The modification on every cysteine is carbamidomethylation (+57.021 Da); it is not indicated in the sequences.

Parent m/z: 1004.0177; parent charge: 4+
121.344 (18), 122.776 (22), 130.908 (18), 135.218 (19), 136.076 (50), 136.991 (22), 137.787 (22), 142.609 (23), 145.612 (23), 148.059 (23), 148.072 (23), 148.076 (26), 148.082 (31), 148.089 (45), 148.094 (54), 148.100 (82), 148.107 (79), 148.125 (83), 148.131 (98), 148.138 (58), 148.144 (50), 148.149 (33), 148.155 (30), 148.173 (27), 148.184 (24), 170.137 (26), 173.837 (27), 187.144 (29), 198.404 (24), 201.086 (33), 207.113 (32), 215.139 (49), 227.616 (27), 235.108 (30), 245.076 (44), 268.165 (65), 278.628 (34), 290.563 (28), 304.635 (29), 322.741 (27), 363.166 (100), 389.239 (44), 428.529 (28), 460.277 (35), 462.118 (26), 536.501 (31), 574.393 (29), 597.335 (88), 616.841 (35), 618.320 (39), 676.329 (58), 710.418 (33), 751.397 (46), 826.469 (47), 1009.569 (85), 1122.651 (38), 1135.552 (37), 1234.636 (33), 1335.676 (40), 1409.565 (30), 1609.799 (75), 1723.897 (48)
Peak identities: 389.239 [y3 +IEK], 460.277 [y4 +A], 597.335 [y5 +H], 710.418 [y6 +L], 1009.569 [y9 +GEI], 1122.651 [y10 +L], 1609.799 [y14], 235.108 [b2 +YA], 363.166 [b3 +Q], 676.329 [b6 +VDV], 1234.636 [b11], 751.397 [b14-H2O++], 207.113 [a2], 136.076 [imm. Y]
Shortlist:
  YAQVDVIKSETIATLLAEDETLDENELGEILHAIEK (probable, 90%)
Elemental formula: C176H286N42O64
Monoisotopic mass: 4012.0416 Da
Precursor mass error: +0.0 ppm
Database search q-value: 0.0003
Protein: Polyribonucleotide nucleotidyltransferase (pnp, Q8X9M3)
Taxon: Escherichia coli
Order taken from the database: Y1-A2, V4-V6, I7-T11, I12-L22, D23-E26, G28-I30, I34-K36

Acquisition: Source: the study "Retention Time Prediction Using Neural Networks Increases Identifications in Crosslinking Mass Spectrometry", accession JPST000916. Origin (species): Escherichia coli. E. coli K-12 lysate SEC-fractionated, crosslinked with DSS, pooled, reduced/alkylated, LysC/trypsin digested, SCX and hSAX fractionated; nano-RP C18 50 cm LC, Q Exactive HF (or Fusion Lumos), top10 stepped-HCD, precursors z=3-6. Conditions of this sample: material: Fanconi anaemia monoubiquitin ligase complex; extract: SCX fractionation; fraction: SCX 25 to 28. Protease: trypsin.